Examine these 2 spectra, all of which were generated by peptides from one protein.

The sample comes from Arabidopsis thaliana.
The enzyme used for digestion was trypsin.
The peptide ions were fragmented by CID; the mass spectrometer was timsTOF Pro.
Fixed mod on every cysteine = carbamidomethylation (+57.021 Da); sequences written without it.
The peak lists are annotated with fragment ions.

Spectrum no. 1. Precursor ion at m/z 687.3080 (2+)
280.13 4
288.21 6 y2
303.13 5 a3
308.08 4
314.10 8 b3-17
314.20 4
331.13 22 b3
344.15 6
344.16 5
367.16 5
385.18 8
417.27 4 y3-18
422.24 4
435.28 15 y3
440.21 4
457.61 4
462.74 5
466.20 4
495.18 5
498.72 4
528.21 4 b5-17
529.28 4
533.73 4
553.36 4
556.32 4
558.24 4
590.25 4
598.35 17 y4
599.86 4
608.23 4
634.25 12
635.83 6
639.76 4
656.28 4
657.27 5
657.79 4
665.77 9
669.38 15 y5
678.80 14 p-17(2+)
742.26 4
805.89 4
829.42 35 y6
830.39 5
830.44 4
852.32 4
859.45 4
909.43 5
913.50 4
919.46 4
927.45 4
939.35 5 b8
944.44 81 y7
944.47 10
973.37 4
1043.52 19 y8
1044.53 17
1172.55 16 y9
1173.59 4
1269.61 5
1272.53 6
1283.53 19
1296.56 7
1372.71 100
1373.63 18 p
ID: SNEVDCAYFLR, almost certain, 99%

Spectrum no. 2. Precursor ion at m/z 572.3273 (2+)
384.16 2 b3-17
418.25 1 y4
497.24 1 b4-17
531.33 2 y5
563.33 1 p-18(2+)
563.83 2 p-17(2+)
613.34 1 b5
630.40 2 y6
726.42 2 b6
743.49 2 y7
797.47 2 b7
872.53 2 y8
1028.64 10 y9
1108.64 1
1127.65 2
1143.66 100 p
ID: DRELVIATAR, almost certain, 99%

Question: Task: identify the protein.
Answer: Zinc finger CCCH domain-containing protein 33 (ZFN1, Q8GXX7).

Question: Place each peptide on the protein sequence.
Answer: DRELVIATAR (68-77), SNEVDCAYFLR (132-142).

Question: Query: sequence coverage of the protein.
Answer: That is 21 of 397 residues, so 5%.